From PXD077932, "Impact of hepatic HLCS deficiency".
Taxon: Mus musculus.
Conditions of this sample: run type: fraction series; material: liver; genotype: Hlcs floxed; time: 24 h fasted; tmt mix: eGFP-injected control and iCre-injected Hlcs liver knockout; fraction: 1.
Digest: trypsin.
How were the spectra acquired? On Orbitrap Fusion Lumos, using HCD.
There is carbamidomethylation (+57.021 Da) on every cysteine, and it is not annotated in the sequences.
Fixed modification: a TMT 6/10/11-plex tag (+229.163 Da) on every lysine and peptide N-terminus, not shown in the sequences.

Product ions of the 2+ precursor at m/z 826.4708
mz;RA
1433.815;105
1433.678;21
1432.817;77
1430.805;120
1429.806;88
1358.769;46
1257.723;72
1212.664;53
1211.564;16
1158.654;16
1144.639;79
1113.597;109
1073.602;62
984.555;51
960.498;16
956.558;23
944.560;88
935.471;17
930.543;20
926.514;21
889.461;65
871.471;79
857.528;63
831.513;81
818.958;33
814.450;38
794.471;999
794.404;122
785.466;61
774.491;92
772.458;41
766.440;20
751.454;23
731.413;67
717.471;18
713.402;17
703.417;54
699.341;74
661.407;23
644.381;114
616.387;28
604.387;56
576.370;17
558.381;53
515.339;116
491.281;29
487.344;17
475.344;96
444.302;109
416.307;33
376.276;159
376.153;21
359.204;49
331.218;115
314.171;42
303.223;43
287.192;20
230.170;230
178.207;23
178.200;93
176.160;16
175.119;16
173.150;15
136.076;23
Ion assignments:
230.170	tag ion
303.223	a1
314.171	int. LAE
331.218	b1
376.276	y1
416.307	a2
444.302	b2
475.344	y2
487.344	a3
515.339	b3
604.387	y3
616.387	a4
644.381	b4
703.417	a5
713.402	b5-H2O
717.471	y4
731.413	b5
774.491	y5
794.471	precursor-CH4SO^2
814.450	b6-CH4SO
857.528	y6-CH4SO
871.471	b7-CH4SO
935.471	b7
944.560	y7-CH4SO
984.555	b8-CH4SO
1073.602	y8-CH4SO
1113.597	b9-CH4SO
1144.639	y9-CH4SO
1212.664	b10-CH4SO
1257.723	y10-CH4SO
Top candidate: TLAESM(+15.99)GIEVK - firm, 99%
Precursor mass error: +0.1 ppm
Share of listed intensity explained: 68%
Cleavages seen: 10 of 10
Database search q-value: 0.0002
Neutral mass: 1650.927 Da